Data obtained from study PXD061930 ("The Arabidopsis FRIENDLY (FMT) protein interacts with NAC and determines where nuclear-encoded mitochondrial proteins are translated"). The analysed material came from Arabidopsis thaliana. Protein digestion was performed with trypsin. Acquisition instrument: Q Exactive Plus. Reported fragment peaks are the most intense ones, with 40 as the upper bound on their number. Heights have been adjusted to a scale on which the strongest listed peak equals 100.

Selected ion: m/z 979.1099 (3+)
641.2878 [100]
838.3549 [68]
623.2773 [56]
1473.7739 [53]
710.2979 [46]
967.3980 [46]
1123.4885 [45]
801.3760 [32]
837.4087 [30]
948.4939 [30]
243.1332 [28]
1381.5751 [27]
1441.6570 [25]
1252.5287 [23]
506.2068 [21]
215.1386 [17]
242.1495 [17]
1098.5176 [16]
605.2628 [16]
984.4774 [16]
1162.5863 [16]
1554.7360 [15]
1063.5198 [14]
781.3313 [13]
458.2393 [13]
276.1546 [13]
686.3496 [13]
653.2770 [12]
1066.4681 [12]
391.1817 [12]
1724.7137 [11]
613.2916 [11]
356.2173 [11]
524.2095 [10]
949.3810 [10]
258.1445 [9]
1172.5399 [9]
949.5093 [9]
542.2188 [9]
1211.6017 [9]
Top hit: HTDSTVPVFNLDDIEEGVEGAGFDDEK
Match probability: 99%
Elemental formula: C126H187N31O50; Calculated mass: 2934.3043 Da; Mass error: +1.2 ppm; Share of listed intensity explained: 78%; Bond coverage: 19 of 26; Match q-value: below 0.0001; Precursor neutral mass: 2934.308 Da; Order not shown by the fragments: H1-T5, P7-V8, E26-K27
Fragment annotation:
641.2878 [100] b6
838.3549 [68] y8
623.2773 [56] b6-18
1473.7739 [53] unassigned
710.2979 [46] y6
967.3980 [46] y9
1123.4885 [45] y11
801.3760 [32] unassigned
837.4087 [30] b8
948.4939 [30] unassigned
243.1332 [28] int. IE
1381.5751 [27] y13
1441.6570 [25] b13
1252.5287 [23] y12
506.2068 [21] y4
215.1386 [17] int. IE-28
242.1495 [17] unassigned
1098.5176 [16] b10
605.2628 [16] unassigned
984.4774 [16] b9
1162.5863 [16] unassigned
1554.7360 [15] b14
1063.5198 [14] unassigned
781.3313 [13] y7
458.2393 [13] int. PVFN
276.1546 [13] y2
686.3496 [13] int. PVFNLD
653.2770 [12] y5
1066.4681 [12] y10
391.1817 [12] y3
1724.7137 [11] y16
613.2916 [11] a6
356.2173 [11] unassigned
524.2095 [10] b5-18
949.3810 [10] y9-18
258.1445 [9] y2-18
1172.5399 [9] unassigned
949.5093 [9] unassigned
542.2188 [9] b5
1211.6017 [9] b11